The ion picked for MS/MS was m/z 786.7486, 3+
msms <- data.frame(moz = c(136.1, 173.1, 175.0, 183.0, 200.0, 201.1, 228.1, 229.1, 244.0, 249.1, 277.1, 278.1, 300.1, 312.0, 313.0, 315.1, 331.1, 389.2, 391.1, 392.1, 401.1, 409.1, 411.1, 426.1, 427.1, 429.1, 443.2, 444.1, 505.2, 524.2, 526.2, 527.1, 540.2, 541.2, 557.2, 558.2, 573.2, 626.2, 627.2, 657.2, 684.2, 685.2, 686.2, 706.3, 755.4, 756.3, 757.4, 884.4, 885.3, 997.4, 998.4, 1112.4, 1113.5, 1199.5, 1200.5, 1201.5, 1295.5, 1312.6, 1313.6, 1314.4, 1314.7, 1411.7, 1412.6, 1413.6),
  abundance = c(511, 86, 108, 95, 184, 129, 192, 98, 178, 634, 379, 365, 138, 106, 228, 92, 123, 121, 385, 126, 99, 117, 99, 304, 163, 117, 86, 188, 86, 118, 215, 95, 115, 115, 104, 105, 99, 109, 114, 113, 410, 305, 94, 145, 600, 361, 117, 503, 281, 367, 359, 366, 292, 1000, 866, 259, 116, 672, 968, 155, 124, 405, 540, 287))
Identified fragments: 175.0 y1 +R | 389.2 y3 +TL | 526.2 y4 +H | 627.2 y5 +T | 684.2 y6 +G | 755.4 y7 +A | 884.4 y8 +E | 997.4 y9 +L | 1112.4 y10 +D | 557.2 y10(2+) | 1199.5 y11 +S | 1312.6 y12 +L | 1411.7 y13 +V | 706.3 y13(2+) | 277.1 b2 +IY | 391.1 b3 +N | 1295.5 y12-NH3 | 249.1 a2 | 136.1 Y immonium | 392.1 b3+i | 527.1 y4+i | 756.3 y7+i | 885.3 y8+i | 1113.5 y10+i | 1200.5 y11+i
Sequence: IYNLNESIVLSDLEAGTHTLR
Confidence: confident, 99%
Elemental formula: C103H168N28O35; Calculated mass: 2357.2227 Da; Matched intensity: 56%; Bonds covered: 14 of 20; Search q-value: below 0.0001; Protein match: FHA domain containing protein (Tery_4670, Q10VT6); Location: 127-147; Order taken from the database: I1-Y2, L4-I8, T19-L20

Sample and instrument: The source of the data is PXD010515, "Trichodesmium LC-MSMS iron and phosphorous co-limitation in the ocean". Sample: Trichodesmium erythraeum IMS101. Sample details: strain: IMS101. The enzyme used for digestion was trypsin. Instrument = Orbitrap Fusion. Fragments were measured at unit resolution, so match them within 0.5 m/z.